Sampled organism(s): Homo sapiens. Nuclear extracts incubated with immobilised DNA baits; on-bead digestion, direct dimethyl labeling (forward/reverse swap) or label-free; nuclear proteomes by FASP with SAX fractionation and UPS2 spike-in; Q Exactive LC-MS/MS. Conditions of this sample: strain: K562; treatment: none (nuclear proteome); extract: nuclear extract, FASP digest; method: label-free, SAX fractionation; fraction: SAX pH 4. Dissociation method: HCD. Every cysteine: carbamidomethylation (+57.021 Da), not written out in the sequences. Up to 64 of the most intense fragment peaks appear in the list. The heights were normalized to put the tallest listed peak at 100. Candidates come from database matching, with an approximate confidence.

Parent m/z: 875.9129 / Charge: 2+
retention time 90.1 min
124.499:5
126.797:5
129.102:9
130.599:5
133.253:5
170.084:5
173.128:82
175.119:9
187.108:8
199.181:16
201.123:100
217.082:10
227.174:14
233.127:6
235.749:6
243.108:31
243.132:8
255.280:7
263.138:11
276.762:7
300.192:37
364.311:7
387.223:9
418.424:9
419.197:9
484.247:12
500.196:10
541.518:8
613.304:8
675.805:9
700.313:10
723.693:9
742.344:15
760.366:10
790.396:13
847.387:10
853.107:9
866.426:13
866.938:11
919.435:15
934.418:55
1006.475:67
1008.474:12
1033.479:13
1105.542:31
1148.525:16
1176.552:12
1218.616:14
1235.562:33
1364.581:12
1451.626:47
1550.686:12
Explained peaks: 201.123: b2+, 173.128: a2+, 934.418: y8+, 1451.626: y13+, 300.192: b3+, 1235.562: y11+, 243.108: y2+, 1148.525: y10+, 742.344: y6-H2O+, 1033.479: y9+, 1364.581: y12+, 484.247: y4+, 1550.686: y14+, 847.387: y7+, 760.366: y6+, 700.313: b7-H2O+, 217.082: internal SE, 387.223: b4+, 613.304: y5+, 243.132: internal EI, 187.108: internal VS
Rank 1: SIVSESDVSSFEIQHS, 99%
Modified residues: none | Chemical formula: C74H115N19O30 | Calculated monoisotopic mass: 1749.8057 Da | Precursor mass error: +3.2 ppm | Explained intensity: 59% | Precursor neutral mass: 1749.811 Da | Order not shown by the fragments: S1-I2, I13-Q14, H15-S16